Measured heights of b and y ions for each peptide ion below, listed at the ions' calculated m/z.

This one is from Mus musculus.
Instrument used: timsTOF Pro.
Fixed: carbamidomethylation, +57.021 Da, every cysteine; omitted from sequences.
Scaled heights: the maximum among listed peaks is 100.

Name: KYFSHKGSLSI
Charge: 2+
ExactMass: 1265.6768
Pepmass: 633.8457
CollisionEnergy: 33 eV
mz: [419.250,476.271,604.366,663.325,828.457,848.441,935.473,975.526,1048.557]
intensity: [76,17,76,64,61,68,71,59,100]
ann: ["y4","y5","y6","b5","y8","b7","b8","y9","b9"]

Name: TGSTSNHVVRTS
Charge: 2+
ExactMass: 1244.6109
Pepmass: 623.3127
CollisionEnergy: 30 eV
mz: [363.199,434.188,462.267,561.336,685.290,698.394,784.358,812.437,883.427,899.469,1000.517]
intensity: [39,51,61,64,74,100,70,11,50,42,31]
ann: ["y3","b5","y4","y5","b7","y6","b8","y7","b9","y8","y9"]

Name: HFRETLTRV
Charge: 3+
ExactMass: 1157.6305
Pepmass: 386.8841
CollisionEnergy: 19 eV
mz: [336.167,375.235,392.709,437.759,488.319,511.293,589.367,671.326,718.409]
intensity: [88,59,62,41,55,100,48,69,47]
ann: ["b5^2+","y3","b6^2+","y7^2+","y4","y8^2+","y5","b5","y6"]

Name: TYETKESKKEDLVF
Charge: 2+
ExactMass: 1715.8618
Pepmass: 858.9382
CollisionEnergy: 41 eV
mz: [394.161,495.209,622.308,623.304,750.403,752.346,839.378,878.498,965.530,967.473,1094.573,1095.568]
intensity: [52,52,86,100,77,59,27,43,34,41,43,47]
ann: ["b3","b4","y5","b5","y6","b6","b7","y7","y8","b8","y9","b9"]

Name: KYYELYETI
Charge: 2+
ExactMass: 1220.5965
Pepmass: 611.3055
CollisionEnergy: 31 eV
mz: [362.192,455.229,525.255,584.271,638.340,697.356,860.419,930.445,989.461,1090.509]
intensity: [22,16,43,37,11,54,100,19,64,28]
ann: ["y3","b3","y4","b4","y5","b5","b6","y7","b7","b8"]

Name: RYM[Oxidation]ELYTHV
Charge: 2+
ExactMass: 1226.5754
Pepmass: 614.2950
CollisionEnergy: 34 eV
mz: [320.172,356.193,519.256,596.250,632.340,709.334,761.383,872.397,908.418,973.445,1071.482]
intensity: [49,100,53,37,30,35,35,65,26,56,25]
ann: ["b2","y3","y4","b4","y5","b5","y6","b6","y7","b7","y8"]

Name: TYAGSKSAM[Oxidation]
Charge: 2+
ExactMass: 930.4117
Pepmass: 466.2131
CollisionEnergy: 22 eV
mz: [336.155,452.217,539.249,596.271,667.308,695.336]
intensity: [100,83,80,96,97,65]
ann: ["b3","y4","y5","y6","y7","b7"]

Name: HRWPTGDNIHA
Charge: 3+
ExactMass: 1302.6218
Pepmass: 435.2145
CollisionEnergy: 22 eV
mz: [339.677,340.198,368.188,425.701,454.241,480.247,482.723,539.265,583.789,607.794,626.289,727.337,735.369,824.390,850.395,964.438,1010.469,1077.522]
intensity: [38,22,39,35,34,32,100,74,82,25,41,10,33,25,24,60,24,12]
ann: ["b5^2+","y3","b6^2+","b7^2+","y4","b3","b8^2+","b9^2+","y10^2+","b10^2+","y6","y7","b6","y8","b7","b8","y9","b9"]

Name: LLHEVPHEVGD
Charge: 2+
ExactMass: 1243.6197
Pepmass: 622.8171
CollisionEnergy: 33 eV
mz: [364.234,419.177,493.277,556.236,592.345,653.289,689.398,752.357,826.457,881.400,955.500,1018.459]
intensity: [60,26,26,70,70,100,59,72,30,36,64,61]
ann: ["b3","y4","b4","y5","b5","y6","b6","y7","b7","y8","b8","y9"]

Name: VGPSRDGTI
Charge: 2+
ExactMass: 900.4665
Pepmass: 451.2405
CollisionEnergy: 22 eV
mz: [497.283,561.299,612.310,648.331,669.331,745.384,770.379,802.405]
intensity: [53,56,30,66,34,97,18,100]
ann: ["b5","y5","b6","y6","b7","y7","b8","y8"]

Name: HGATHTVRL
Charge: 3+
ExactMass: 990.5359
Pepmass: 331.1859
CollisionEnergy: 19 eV
mz: [313.193,363.716,367.172,387.271,427.746,488.319,504.231,625.378,726.426]
intensity: [29,74,96,53,34,100,16,25,40]
ann: ["y5^2+","y6^2+","b4","y3","y8^2+","y4","b5","y5","y6"]

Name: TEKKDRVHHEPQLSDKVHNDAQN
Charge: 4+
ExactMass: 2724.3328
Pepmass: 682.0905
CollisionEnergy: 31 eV
mz: [332.156,561.226,566.305,630.826,733.355,743.381,799.924,843.440,994.543]
intensity: [8,35,100,35,50,50,61,45,36]
ann: ["y3","y5","b9^2+","b10^2+","y13^2+","b12^2+","b13^2+","b14^2+","b8"]

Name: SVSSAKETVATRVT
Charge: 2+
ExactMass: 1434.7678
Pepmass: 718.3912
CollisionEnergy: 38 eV
mz: [476.283,547.320,646.388,689.346,747.436,876.479,1004.573,1075.611]
intensity: [63,29,27,25,100,61,13,56]
ann: ["y4","y5","y6","b7","y7","y8","y9","y10"]